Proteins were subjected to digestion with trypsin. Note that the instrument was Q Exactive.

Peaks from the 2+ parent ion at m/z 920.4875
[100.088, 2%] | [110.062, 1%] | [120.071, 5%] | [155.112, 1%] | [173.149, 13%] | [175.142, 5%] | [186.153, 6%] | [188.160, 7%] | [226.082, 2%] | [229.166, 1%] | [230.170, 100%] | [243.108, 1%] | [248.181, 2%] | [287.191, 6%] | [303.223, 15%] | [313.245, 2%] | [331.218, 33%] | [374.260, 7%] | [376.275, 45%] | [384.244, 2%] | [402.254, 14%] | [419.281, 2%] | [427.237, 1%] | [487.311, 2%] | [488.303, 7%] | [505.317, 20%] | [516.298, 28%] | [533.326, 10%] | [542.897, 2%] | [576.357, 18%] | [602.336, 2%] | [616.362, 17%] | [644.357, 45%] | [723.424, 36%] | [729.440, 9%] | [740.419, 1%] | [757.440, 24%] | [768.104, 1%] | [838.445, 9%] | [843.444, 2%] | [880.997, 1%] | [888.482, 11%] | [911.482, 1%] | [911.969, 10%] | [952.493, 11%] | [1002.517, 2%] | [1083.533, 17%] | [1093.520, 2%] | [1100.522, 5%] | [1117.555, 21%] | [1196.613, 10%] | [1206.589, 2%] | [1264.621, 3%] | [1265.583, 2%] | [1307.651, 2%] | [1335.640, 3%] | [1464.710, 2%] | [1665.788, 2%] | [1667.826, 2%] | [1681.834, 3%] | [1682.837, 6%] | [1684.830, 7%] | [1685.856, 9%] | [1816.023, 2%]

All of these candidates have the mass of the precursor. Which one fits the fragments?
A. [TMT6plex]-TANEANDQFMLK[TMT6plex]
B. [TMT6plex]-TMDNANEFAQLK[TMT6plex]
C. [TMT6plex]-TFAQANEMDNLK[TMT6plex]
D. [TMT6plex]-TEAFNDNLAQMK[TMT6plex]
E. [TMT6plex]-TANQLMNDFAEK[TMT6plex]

The answer is E. b and y ions matched to peaks: 5 for A, 3 for B, 3 for C, 3 for D and 18 for E.

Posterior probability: 99%
Fragment annotation: 376.28 (y1), 505.32 (y2), 576.36 (y3), 723.42 (y4), 838.45 (y5), 952.49 (y6), 1083.53 (y7), 1196.61 (y8), 331.22 (b1), 402.25 (b2), 516.30 (b3), 644.36 (b4), 757.44 (b5), 888.48 (b6), 1002.52 (b7), 1117.56 (b8), 1264.62 (b9), 1464.71 (b11), 487.31 (y2-H2O), 1307.65 (y9-NH3), 384.24 (b2-H2O), 740.42 (b5-NH3), 1100.52 (b8-NH3), 303.22 (a1), 374.26 (a2), 488.30 (a3), 616.36 (a4), 729.44 (a5), 911.48 (precursor-H2O++), 911.97 (precursor-NH3++), 243.11 (internal-NQ), 230.17 (whole tag)